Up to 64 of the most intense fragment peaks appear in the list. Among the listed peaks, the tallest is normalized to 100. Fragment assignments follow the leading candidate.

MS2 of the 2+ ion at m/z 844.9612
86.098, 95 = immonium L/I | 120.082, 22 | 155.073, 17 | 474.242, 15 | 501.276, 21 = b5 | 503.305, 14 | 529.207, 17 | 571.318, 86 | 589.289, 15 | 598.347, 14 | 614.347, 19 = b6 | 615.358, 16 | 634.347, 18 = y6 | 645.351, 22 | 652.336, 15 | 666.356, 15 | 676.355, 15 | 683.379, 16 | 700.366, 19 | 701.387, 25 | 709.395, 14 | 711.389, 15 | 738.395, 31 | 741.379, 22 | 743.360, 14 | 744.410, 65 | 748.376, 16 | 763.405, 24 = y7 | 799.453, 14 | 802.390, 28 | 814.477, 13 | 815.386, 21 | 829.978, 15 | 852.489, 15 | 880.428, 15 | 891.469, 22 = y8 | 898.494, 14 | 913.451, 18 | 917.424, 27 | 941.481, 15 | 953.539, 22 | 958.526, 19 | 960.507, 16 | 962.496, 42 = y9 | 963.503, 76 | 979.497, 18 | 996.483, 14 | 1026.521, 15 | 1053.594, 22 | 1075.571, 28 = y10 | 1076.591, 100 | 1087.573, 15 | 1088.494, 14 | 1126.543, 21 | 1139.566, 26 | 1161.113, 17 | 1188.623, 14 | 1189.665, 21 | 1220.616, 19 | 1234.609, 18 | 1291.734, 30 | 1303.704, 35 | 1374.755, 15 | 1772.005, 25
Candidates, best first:
#1 TTLANIIAQEMGVSIK | highly likely
PTMs: none
Molecular formula: C73H129N19O24S
Calculated monoisotopic mass: 1687.9179 Da
Intensity explained: 17%
Protein's organism: Pseudomonas fluorescens
Measured neutral mass: 1687.908 Da
Apparently also in the isolation window: LVDVAQDLVVTEIDC(+57.02)GTEHGLLMTPHIEGGDVVEPLGER, 5+, precursor 843.42. Ions: 571.318 y5 | 700.366 y6 | 741.379 b7 | 898.494 y8

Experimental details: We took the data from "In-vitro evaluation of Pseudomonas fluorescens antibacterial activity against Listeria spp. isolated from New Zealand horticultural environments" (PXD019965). The sample is from Pseudomonas fluorescens. Conditions of this sample: material: cells; medium: BHI broth; time: 24 h growth; extract: whole-cell lysate, tryptic digest. The proteins underwent trypsin digestion. The mass spectrometer used for acquisition was TripleTOF 6600.